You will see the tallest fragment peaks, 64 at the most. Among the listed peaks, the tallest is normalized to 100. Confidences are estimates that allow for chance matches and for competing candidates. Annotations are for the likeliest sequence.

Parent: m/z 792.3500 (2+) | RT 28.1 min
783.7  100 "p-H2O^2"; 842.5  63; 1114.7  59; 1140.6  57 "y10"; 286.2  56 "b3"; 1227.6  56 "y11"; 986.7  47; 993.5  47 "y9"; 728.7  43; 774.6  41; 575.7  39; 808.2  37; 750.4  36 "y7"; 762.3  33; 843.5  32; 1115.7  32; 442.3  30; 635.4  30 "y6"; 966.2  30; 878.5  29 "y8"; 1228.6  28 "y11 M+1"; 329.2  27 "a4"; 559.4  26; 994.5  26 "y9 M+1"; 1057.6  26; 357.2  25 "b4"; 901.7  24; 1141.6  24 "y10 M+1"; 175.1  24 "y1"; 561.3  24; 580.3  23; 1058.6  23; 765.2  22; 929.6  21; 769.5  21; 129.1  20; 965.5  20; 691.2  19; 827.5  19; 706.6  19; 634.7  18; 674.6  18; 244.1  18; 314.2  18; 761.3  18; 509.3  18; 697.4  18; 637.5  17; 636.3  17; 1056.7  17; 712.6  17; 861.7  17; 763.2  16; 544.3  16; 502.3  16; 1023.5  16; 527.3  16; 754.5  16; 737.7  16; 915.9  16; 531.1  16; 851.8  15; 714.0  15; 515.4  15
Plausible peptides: {"LGDASFDQDSSQASR": "99%"}
Matched intensity: 32%
Cleavages seen: 8 of 14
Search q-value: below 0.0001
Protein: Phosphatidylinositol-specific phospholipase C X domain-containing protein (TGME49_315080, S8GBS0)
Position in protein: 878-892
Protein's organism: Toxoplasma gondii
Measured neutral mass: 1582.685 Da

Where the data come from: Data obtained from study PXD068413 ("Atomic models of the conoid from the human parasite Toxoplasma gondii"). Origin (species): Toxoplasma gondii. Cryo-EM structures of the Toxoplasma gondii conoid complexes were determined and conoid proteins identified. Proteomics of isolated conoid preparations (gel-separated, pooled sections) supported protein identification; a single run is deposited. Enzyme used for proteolysis: trypsin. For these measurements the instrument was Orbitrap Eclipse. The fragment scans are low resolution (about ±0.5 m/z).